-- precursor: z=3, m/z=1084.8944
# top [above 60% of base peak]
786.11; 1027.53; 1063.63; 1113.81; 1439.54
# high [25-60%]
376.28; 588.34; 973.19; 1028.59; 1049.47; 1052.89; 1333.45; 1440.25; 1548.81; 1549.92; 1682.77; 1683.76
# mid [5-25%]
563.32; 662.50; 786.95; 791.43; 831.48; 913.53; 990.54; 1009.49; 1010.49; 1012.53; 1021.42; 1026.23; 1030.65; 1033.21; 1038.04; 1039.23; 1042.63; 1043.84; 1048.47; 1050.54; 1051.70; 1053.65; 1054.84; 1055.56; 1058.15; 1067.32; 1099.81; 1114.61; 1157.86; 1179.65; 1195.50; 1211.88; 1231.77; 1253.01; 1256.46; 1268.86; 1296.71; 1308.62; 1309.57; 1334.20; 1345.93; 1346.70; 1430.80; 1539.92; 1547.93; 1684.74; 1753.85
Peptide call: [TMT6plex]-GYIVEMQEEGTTDWK[TMT6plex]PVNEPDK[TMT6plex]
Est. probability: 0.99
Other possibilities: none close
PTMs: a TMT 6/10/11-plex tag on the N-terminus, a TMT 6/10/11-plex tag on K15 and a TMT 6/10/11-plex tag on K22 | Chemical formula: C136[13C]12H229N30[15N]3O46S | Monoisotopic mass: 3251.6629 Da | Precursor error: -0.5 ppm | Intensity explained: 53% | Backbone bonds with an ion: 11 of 21 | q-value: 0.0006 | Source protein: Titin (Ttn, A2ASS6) | Residues: 17527-17548 | Species: Mus musculus | Measured neutral mass: 3251.661 Da | Order taken from the database: G1-I3, M6-E8, G10-D13, W14-K15, P16-V17, P20-D21
Assignments:
y9^2: 786.11
y7: 1027.53
b15^2: 1113.81
b21^2: 1439.54
b19^2: 1333.45
y7+i: 1028.59
b13: 1682.77
b13+i: 1683.76
y1: 376.28
y13^2: 973.19
y3: 588.34
b5: 791.43
b17^2: 1211.88
y17^2: 1231.77
b18^2: 1268.86
b8: 1179.65
b9: 1308.62
b9+i: 1309.57
y19^2: 1345.93
b4: 662.50
y7-H2O: 1009.49
y6-NH3: 913.53
y14^2: 1038.04
b3: 563.32
y5: 831.48

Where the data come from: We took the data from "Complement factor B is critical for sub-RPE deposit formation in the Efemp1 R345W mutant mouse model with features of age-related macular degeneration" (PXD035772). Taxonomy: Mus musculus. The study tests whether alternative complement pathway factor B (Cfb) is needed for sub-RPE deposit formation in Efemp1 R345W knock-in mice, a model with features of age-related macular degeneration. Eye proteomes from aged mice of different genotypes were compared by TMT11 multiplexed quantitative proteomics. All runs are fractions of one pooled labelled sample. Proteins were proteolysed with trypsin. The mass spectrometer used was Orbitrap Fusion Lumos, with CID as the fragmentation method. Low-resolution MS/MS; allow 0.5 m/z on fragment masses.